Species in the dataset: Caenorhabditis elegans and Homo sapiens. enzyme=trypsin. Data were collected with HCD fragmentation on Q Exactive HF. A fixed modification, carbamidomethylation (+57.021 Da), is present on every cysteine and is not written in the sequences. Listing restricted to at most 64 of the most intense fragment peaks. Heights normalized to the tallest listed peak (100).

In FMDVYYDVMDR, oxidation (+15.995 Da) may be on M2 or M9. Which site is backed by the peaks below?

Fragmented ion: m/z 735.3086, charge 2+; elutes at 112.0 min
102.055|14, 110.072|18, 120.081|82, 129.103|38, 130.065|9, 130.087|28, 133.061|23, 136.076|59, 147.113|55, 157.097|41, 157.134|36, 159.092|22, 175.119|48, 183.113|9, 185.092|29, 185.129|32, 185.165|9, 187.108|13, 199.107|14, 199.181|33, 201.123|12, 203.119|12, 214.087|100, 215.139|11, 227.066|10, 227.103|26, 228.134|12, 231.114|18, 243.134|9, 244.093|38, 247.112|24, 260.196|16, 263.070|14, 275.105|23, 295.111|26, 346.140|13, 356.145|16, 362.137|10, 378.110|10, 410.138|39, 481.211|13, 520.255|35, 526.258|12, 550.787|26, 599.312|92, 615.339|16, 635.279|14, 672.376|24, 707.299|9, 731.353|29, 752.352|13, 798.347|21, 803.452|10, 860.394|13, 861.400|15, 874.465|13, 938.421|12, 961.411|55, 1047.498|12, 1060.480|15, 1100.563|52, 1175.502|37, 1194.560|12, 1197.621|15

b3 at 410.138, y7 at 961.411 and y9 at 1175.502: consistent with M2, not with M9. The modification is assigned to M2: FM[Oxidation]DVYYDVMDR.

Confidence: very strong, 99%
Matched peaks:
120.08	imm F
136.08	imm Y
961.41	y7
175.12	y1
410.14	b3
1175.50	y9
520.26	y4
295.11	b2
798.35	y6
231.11	b2-CH4SO
1060.48	y8
635.28	y5
481.21	y7(2+)
346.14	b3-CH4SO
362.14	int M[Oxidation]DV